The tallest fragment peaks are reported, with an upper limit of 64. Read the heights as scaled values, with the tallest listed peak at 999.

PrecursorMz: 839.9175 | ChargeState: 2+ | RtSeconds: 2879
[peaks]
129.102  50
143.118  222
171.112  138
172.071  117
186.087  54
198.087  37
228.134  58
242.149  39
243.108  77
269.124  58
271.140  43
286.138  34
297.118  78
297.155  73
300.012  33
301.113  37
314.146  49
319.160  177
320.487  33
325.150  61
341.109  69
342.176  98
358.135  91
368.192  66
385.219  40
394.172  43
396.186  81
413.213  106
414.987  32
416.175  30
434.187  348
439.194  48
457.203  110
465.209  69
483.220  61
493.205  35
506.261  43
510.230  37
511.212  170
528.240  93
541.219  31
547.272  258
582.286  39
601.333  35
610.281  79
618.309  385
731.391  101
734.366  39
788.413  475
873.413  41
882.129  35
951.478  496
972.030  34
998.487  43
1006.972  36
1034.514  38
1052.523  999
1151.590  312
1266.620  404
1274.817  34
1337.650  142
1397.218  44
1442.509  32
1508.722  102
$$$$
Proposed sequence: AVGNADVTYGLAIDGDK, probability 99%
Intensity explained: 82% | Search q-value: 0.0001 | Protein: GTP cyclohydrolase FolE2 (folE2, Q99W43) | Residues: 144-160 | Residues whose order the peaks leave open: A1-V2, G15-K17
Fragment ions: 129.10 [y1-H2O] | 143.12 [a2] | 171.11 [b2] | 172.07 [int. GN] | 186.09 [int. NA] | 228.13 [b3] | 242.15 [int. GLA] | 243.11 [int. GNA] | 271.14 [int. VGN] | 286.14 [int. ADV] | 301.11 [int. NAD] | 319.16 [y3] | 325.15 [b4-NH3] | 342.18 [b4] | 358.14 [int. GNAD] | 385.22 [a5] | 396.19 [b5-NH3] | 413.21 [b5] | 416.18 [y4-H2O] | 434.19 [y4] | 510.23 [b6-H2O] | 511.21 [b6-NH3] | 528.24 [b6] | 547.27 [y5] | 610.28 [b7-NH3] | 618.31 [y6] | 731.39 [y7] | 788.41 [y8] | 873.41 [b9-H2O] | 951.48 [y9] | 1034.51 [y10-H2O] | 1052.52 [y10] | 1151.59 [y11] | 1266.62 [y12] | 1337.65 [y13] | 1508.72 [y15]

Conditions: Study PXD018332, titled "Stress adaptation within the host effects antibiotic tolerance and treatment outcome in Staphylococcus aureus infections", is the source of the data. The material is from Staphylococcus aureus. Sample details: extract: insoluble protein fraction, trypsin digest. The protease here was trypsin. Tandem mass spectra were obtained on Q Exactive.